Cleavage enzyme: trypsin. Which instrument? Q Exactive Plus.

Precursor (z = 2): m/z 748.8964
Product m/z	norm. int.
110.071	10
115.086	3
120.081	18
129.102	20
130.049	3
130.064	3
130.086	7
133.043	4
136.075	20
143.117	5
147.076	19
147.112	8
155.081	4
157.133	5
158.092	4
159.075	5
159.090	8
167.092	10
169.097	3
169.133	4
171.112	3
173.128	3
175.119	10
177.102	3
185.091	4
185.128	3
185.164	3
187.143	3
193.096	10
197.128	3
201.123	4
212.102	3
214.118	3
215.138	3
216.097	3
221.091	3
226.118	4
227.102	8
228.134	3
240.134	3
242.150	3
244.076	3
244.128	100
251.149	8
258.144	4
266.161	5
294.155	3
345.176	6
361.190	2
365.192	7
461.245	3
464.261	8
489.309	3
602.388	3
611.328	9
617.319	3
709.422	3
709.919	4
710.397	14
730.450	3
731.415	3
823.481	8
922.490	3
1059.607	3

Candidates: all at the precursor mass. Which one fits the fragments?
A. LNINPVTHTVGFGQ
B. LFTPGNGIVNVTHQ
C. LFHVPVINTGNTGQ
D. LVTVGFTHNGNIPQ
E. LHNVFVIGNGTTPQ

It is E, LHNVFVIGNGTTPQ.

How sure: high
Fragment ions: 147.076 -> y1, 244.128 -> y2, 345.176 -> y3, 251.149 -> b2, 365.192 -> b3, 464.261 -> b4, 611.328 -> b5, 710.397 -> b6, 823.481 -> b7, 130.049 -> y1-NH3, 226.118 -> y2-H2O, 227.102 -> y2-NH3, 143.117 -> int(IG-CO), 159.075 -> int(GT), 171.112 -> int(IG), 214.118 -> int(NV), 110.071 -> immonium H, 120.081 -> immonium F